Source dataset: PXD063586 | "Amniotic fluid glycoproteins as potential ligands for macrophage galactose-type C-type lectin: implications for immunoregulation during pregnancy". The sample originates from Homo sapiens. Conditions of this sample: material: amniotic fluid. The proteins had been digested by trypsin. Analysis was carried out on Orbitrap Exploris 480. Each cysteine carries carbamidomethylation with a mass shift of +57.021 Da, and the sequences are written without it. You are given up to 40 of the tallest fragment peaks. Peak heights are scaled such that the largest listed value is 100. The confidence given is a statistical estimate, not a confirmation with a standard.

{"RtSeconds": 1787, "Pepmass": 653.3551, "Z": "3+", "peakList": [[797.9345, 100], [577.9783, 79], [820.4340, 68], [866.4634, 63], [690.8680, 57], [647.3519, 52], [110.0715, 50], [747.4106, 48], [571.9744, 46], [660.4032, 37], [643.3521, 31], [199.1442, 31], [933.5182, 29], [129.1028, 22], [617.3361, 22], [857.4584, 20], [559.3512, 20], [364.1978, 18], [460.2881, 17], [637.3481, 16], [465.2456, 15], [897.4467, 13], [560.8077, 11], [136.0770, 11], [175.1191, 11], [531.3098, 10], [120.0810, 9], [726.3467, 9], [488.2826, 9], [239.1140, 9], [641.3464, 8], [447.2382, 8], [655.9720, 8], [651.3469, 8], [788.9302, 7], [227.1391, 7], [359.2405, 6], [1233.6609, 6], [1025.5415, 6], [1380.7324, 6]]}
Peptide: (+26)-SLHTLFGDKLCTVATLR
Certainty: 70%
Observed mass: 1957.043 Da
Assigned peaks: imm H (110.0715), imm F (120.0810), y1 (175.1191), a2 (199.1442), b2 (227.1391), int. HT (239.1140), b3 (364.1978), b4-H2O (447.2382), y4 (460.2881), b4 (465.2456), y9^2 (531.3098), y5 (559.3512), b10-H2O^2 (560.8077), y15^3 (577.9783), y11^2 (617.3361), prec-H2O^3 (647.3519), y6 (660.4032), y12^2 (690.8680), y13^2 (747.4106), y14-H2O^2 (788.9302), y14^2 (797.9345), y7 (820.4340), y15-H2O^2 (857.4584), y15^2 (866.4634), b8 (897.4467), y8 (933.5182), b9 (1025.5415), y11 (1233.6609), y12 (1380.7324)